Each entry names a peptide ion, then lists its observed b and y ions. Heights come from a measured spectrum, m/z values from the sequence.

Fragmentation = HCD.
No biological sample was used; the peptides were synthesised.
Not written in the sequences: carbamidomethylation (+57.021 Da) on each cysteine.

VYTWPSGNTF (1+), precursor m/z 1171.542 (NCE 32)
263.139 | 23 <b2>
267.134 | 7 <y2>
364.187 | 25 <b3>
381.177 | 2 <y3>
438.198 | 2 <y4>
525.230 | 5 <y5>
622.283 | 100 <y6>
808.362 | 16 <y7>

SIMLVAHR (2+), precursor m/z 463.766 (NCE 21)
175.119 | 8 <y1>
201.123 | 56 <b2>
298.187 | 5 <y5²⁺>
312.178 | 10 <y2>
332.164 | 38 <b3>
363.708 | 91 <y6²⁺>
383.215 | 40 <y3>
420.250 | 7 <y7²⁺>
445.248 | 20 <b4>
482.283 | 61 <y4>
544.316 | 5 <b5>
595.367 | 51 <y5>
615.353 | 2 <b6>
726.408 | 100 <y6>
752.412 | 3 <b7>

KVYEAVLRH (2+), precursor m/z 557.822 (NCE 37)
156.077 | 31 <y1>
228.171 | 9 <b2>
312.178 | 4 <y2>
391.234 | 2 <b3>
425.262 | 7 <y3>
444.240 | 2 <y7²⁺>
480.287 | 1 <b8²⁺>
524.330 | 9 <y4>
595.367 | 32 <y5>
690.382 | 2 <b6>
724.410 | 29 <y6>
803.466 | 2 <b7>
887.473 | 100 <y7>
959.567 | 2 <b8>
986.542 | 36 <y8>

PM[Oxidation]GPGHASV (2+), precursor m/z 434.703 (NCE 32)
118.086 | 5 <y1>
205.118 | 17 <y2>
245.095 | 19 <b2>
276.155 | 2 <y3>
297.129 | 100 <b6²⁺>
302.117 | 4 <b3>
332.647 | 28 <b7²⁺>
376.163 | 18 <b8²⁺>
413.214 | 5 <y4>
456.191 | 32 <b5>
470.236 | 2 <y5>
593.250 | 13 <b6>
624.310 | 22 <y7>
664.287 | 3 <b7>
771.345 | 11 <y8>

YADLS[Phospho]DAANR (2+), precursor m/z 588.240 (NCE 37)
175.119 | 38 <y1>
235.108 | 50 <b2>
289.162 | 8 <y2>
350.135 | 48 <b3>
360.199 | 23 <y3>
431.236 | 100 <y4>
546.263 | 43 <y5>
713.261 | 10 <y6>

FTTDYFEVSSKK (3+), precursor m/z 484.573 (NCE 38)
147.113 | 20 <y1>
225.140 | 3 <y4²⁺>
249.123 | 37 <b2>
274.674 | 3 <y5²⁺>
275.208 | 31 <y2>
362.240 | 38 <y3>
412.729 | 3 <y7²⁺>
449.272 | 100 <y4>
465.198 | 16 <b4>
494.261 | 6 <y8²⁺>
548.340 | 69 <y5>
551.774 | 3 <y9²⁺>
602.298 | 1 <y10²⁺>
628.261 | 7 <b5>
652.822 | 1 <y11²⁺>
677.383 | 64 <y6>
824.451 | 50 <y7>
987.515 | 20 <y8>
1102.542 | 19 <y9>
1203.589 | 1 <y10>

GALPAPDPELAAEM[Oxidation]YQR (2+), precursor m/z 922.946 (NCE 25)
175.119 | 1 <y1>
242.150 | 5 <b3>
339.203 | 4 <b4>
410.240 | 10 <b5>
612.290 | 8 <y10²⁺>
613.276 | 1 <y4>
718.330 | 38 <y12²⁺>
742.319 | 2 <y5>
753.848 | 3 <y13²⁺>
802.375 | 100 <y14²⁺>
813.356 | 4 <y6>
858.917 | 11 <y15²⁺>
884.393 | 4 <y7>
997.477 | 2 <y8>
1223.573 | 13 <y10>
1338.599 | 1 <y11>
1435.652 | 17 <y12>
1506.689 | 2 <y13>
1603.742 | 5 <y14>

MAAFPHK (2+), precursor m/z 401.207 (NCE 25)
147.113 | 6 <y1>
203.085 | 45 <b2>
274.122 | 15 <b3>
284.172 | 11 <y2>
300.169 | 3 <y5²⁺>
335.687 | 14 <y6²⁺>
381.224 | 62 <y3>
528.293 | 17 <y4>
599.330 | 92 <y5>
655.302 | 3 <b6>
670.367 | 100 <y6>

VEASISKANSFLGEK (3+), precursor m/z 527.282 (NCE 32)
147.113 | 15 <y1>
229.118 | 74 <b2>
276.155 | 5 <y2>
300.155 | 10 <b3>
333.177 | 33 <y3>
387.187 | 2 <b4>
446.261 | 18 <y4>
497.272 | 15 <y9²⁺>
540.788 | 51 <y10²⁺>
593.329 | 10 <y5>
597.330 | 19 <y11²⁺>
640.846 | 44 <y12²⁺>
676.364 | 100 <y13²⁺>
680.361 | 13 <y6>
740.886 | 42 <y14²⁺>
794.404 | 23 <y7>
865.441 | 67 <y8>
993.536 | 23 <y9>
1080.568 | 55 <y10>
1193.652 | 4 <y11>
1280.684 | 3 <y12>

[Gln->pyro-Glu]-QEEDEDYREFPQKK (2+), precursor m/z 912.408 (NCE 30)
147.113 | 29 <y1>
241.082 | 8 <b2>
275.208 | 47 <y2>
370.124 | 5 <b3>
403.266 | 6 <y3>
485.151 | 11 <b4>
500.319 | 63 <y4>
548.301 | 91 <y8²⁺>
589.218 | 2 <b9²⁺>
605.814 | 12 <y9²⁺>
614.194 | 5 <b5>
647.388 | 17 <y5>
670.336 | 44 <y10²⁺>
727.849 | 14 <y11²⁺>
729.221 | 7 <b6>
776.430 | 3 <y6>
792.370 | 8 <y12²⁺>
932.531 | 5 <y7>
1048.385 | 12 <b8>
1095.595 | 9 <y8>
1177.428 | 42 <b9>
1210.621 | 5 <y9>
1324.496 | 100 <b10>
1421.549 | 4 <b11>
1549.608 | 49 <b12>
1677.703 | 18 <b13>

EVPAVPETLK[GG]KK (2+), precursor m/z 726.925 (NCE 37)
147.113 | 2 <y1>
229.118 | 7 <b2>
275.208 | 3 <y2>
326.171 | 3 <b3>
397.208 | 11 <b4>
479.290 | 20 <y7²⁺>
496.277 | 1 <b5>
517.346 | 14 <y3>
528.824 | 4 <y8²⁺>
612.869 | 2 <y10²⁺>
630.430 | 4 <y4>
731.477 | 12 <y5>
860.520 | 6 <y6>
957.573 | 100 <y7>
1056.641 | 7 <y8>
1127.678 | 5 <y9>
1224.731 | 8 <y10>

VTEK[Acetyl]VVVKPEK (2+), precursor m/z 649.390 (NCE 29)
147.113 | 17 <y1>
201.123 | 33 <b2>
276.155 | 6 <y2>
330.166 | 2 <b3>
373.208 | 100 <y3>
484.811 | 23 <y8²⁺>
500.271 | 50 <b4>
501.303 | 50 <y4>
549.332 | 53 <y9²⁺>
599.340 | 34 <b5>
599.856 | 90 <y10²⁺>
600.372 | 63 <y5>
698.408 | 26 <b6>
699.440 | 79 <y6>
797.477 | 14 <b7>
798.508 | 88 <y7>
968.614 | 33 <y8>
1097.656 | 37 <y9>
1151.667 | 5 <b10>
1198.704 | 8 <y10>

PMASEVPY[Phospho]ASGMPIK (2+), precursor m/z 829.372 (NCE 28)
147.113 | 4 <y1>
229.101 | 21 <b2>
300.138 | 30 <b3>
357.250 | 13 <y3>
387.170 | 8 <b4>
516.212 | 31 <b5>
522.235 | 9 <y9²⁺>
545.312 | 2 <y5>
615.281 | 19 <b6>
703.381 | 2 <y7>
946.410 | 3 <y8>
1043.463 | 100 <y9>
1142.532 | 25 <y10>
1301.494 | 2 <b12>
1358.606 | 13 <y12>
1429.643 | 14 <y13>

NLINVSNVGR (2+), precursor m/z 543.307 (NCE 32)
175.119 | 5 <y1>
228.134 | 51 <b2>
232.140 | 4 <y2>
331.209 | 2 <y3>
341.218 | 24 <b3>
429.743 | 1 <y8²⁺>
445.252 | 6 <y4>
455.261 | 3 <b4>
532.284 | 39 <y5>
554.330 | 2 <b5>
631.352 | 24 <y6>
745.395 | 100 <y7>
858.479 | 68 <y8>
911.495 | 3 <b9>